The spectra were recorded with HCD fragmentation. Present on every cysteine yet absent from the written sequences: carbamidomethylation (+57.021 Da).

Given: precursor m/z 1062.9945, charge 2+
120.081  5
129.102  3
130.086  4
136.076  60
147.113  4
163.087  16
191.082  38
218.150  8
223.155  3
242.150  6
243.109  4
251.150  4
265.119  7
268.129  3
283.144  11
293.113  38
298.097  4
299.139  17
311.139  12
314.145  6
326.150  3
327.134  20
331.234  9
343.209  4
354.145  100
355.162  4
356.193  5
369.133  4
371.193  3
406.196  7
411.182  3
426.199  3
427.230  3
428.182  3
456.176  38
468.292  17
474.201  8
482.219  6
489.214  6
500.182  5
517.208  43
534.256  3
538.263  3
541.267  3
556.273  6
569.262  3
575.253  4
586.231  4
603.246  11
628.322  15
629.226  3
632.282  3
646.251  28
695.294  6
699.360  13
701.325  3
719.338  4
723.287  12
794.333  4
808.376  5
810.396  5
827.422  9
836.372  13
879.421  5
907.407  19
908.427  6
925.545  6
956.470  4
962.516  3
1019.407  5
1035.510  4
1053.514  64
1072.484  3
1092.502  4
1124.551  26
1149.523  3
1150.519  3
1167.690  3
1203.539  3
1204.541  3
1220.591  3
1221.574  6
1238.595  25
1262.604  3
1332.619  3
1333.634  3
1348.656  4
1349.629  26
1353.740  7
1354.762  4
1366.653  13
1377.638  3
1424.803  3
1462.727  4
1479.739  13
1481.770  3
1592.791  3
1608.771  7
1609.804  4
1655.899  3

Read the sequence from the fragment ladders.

The neutral mass calculated from the precursor m/z 1062.9945 and charge 2+ is 2123.974 Da.

The y series is read from the C-terminus and starts from water plus a proton (19.018):
y1 147.113: +128.095 = K
y2 218.150: +71.037 = A
y3 331.234: +113.084 = L/I
y4 468.292: +137.058 = H
y5 628.322: +160.030 = C(+57.02)
y6 699.360: +71.038 = A
y7 827.422: +128.062 = Q
y8 956.470: +129.048 = E
y9 1053.514: +97.044 = P
y10 1124.551: +71.037 = A
y11 1238.595: +114.044 = N
y12 1366.653: +128.058 = Q
y13 1479.739: +113.086 = L/I
y14 1608.771: +129.032 = E
How far from the last y ion to MH+? 516.21 = an unresolved gap

The b-ion series, read from the N-terminus, with a start of 1.007 (one proton):
b1 191.082: +190.075 = F with the terminal +43.01
b2 354.145: +163.063 = Y
b3 517.208: +163.063 = Y
b4 646.251: +129.043 = E

So the match is [+43.0058]-FYYEIQNAPEQACHLAK, and its mass works out to 2123.973 Da. These steps cannot tell L from I.

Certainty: very high, 99%
Peak identities:
ion	m/z
b2	354.145
y9	1053.514
imm Y	136.076
b3	517.208
internal YE	293.113
internal YYE	456.176
b1	191.082
b4	646.251
y10	1124.551
y12-NH3	1349.629
y11	1238.595
internal YY	327.134
y4	468.292
internal YY-CO	299.139
a1	163.087
y5	628.322
y13	1479.739
y12	1366.653
y6	699.360
internal PEQACH	723.287
y7	827.422
y3	331.234
y2	218.150
internal YE-CO	265.119
y14	1608.771
internal YEI	406.196
internal ACHL	482.219
a3	489.214
internal IQ	242.150
internal QNA	314.145
y11-NH3	1221.574
imm F	120.081
y7-NH3	810.396
internal IQN	356.193
internal PEQAC	586.231
y9-H2O	1035.510
internal HL	251.150
internal CH	298.097
y1	147.113
internal ACH	369.133
internal PEQ	355.162
internal QN	243.109
y1-NH3	130.086
y8	956.470
a2	326.150
internal IQNA	427.230
y11-H2O	1220.591
internal YYEI	569.262
internal CHL	411.182
internal HL-CO	223.155
internal EIQ	371.193
y1-H2O	129.102
internal APEQ	426.199
internal YEIQ	534.256